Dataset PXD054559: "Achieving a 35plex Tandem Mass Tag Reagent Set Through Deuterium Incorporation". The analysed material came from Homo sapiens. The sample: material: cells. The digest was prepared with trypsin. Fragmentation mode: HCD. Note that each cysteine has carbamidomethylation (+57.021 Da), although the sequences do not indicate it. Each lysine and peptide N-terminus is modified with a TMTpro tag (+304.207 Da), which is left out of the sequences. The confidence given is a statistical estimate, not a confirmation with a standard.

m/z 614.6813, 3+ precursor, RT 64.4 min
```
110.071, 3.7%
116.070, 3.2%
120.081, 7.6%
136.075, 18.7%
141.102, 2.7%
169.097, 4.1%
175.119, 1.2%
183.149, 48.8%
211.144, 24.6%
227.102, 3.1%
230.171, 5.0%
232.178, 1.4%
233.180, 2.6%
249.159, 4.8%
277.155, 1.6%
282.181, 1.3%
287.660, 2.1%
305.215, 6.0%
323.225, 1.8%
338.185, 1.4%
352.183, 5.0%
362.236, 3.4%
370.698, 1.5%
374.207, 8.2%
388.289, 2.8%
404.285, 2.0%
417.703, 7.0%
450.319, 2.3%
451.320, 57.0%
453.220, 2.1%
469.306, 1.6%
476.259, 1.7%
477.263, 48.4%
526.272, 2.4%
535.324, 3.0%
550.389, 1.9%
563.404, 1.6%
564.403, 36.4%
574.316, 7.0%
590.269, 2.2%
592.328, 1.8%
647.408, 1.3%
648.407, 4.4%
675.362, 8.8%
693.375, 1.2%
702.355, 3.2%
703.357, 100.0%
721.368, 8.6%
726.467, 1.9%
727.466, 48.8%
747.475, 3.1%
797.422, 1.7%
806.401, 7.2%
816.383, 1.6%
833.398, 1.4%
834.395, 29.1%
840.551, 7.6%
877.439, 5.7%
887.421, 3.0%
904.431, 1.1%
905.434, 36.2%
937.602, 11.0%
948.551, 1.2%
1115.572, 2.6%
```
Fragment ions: 451.320 -> y1 +K, 564.403 -> y2 +L, 727.466 -> y3 +Y, 840.551 -> y4 +I, 937.602 -> y5 +P, 469.306 -> y5^2, 362.236 -> b1 +G, 477.263 -> b2 +D, 574.316 -> b3 +P, 703.357 -> b4 +E, 834.395 -> b5 +M, 905.434 -> b6 +A, 1115.572 -> b8 +PI, 816.383 -> b5-H2O, 887.421 -> b6-H2O, 675.362 -> a4, 806.401 -> a5, 877.439 -> a6, 141.102 -> int. AP-CO, 169.097 -> int. AP, 183.149 -> int. PI-CO, 211.144 -> int. PI, 227.102 -> int. PE, 249.159 -> int. IY-CO, 277.155 -> int. IY, 282.181 -> int. API, 374.207 -> int. PIY, 136.075 -> immonium Y, 305.215 -> whole tag
Candidates:
* GDPEMAPIYLK | 0.99
Modified residues: only the fixed ones
Formula: C72[13C]14H138N14[15N]4O23S
Theoretical neutral mass: 1841.0254 Da
Mass error: -1.8 ppm
Intensity explained: 85%
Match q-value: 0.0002
Precursor neutral mass: 1841.022 Da
Stretches of unproven order: none